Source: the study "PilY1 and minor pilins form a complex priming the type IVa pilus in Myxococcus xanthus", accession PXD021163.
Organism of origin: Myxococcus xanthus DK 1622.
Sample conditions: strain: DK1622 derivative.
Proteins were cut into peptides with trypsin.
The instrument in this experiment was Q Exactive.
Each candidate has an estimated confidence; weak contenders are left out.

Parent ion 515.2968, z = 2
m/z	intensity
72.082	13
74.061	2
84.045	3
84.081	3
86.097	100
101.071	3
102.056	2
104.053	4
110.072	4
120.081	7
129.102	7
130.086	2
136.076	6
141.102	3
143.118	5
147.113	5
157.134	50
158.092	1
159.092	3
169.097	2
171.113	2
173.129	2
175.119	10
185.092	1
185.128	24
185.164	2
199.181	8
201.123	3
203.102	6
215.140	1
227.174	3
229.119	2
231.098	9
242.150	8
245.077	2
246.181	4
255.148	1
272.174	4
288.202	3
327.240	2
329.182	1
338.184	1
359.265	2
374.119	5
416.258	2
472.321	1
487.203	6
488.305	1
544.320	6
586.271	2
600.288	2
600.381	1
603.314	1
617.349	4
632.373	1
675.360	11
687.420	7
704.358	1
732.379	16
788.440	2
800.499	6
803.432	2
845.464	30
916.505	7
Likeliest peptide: LAGLMQQLR
Confidence: 99%
Mods: none | Calculated monoisotopic mass: 1028.5801 Da | Mass error: -1.0 ppm | Matched intensity: 62% | Bond coverage: 8 of 8 | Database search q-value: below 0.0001 | Protein: UvrABC system protein A (snorO, Q1D8L1) | Protein positions: 373-381 | Protein's organism: Myxococcus xanthus | Neutral mass: 1028.579 Da | Stretches of unproven order: none
Matched peaks: 175.12 is y1+ +R, 288.20 is y2+ +L, 416.26 is y3+ +Q, 544.32 is y4+ +Q, 675.36 is y5+ +M, 338.18 is y5++, 788.44 is y6+ +L, 845.46 is y7+ +G, 916.51 is y8+ +A, 185.13 is b2+ +LA, 242.15 is b3+ +G, 158.09 is y1-NH3+, 157.13 is a2+, 143.12 is int. GL-CO, 171.11 is int. GL, 84.05 is Imm-Q-NH3, 86.10 is Imm-L/I, 101.07 is Imm-Q, 104.05 is Imm-M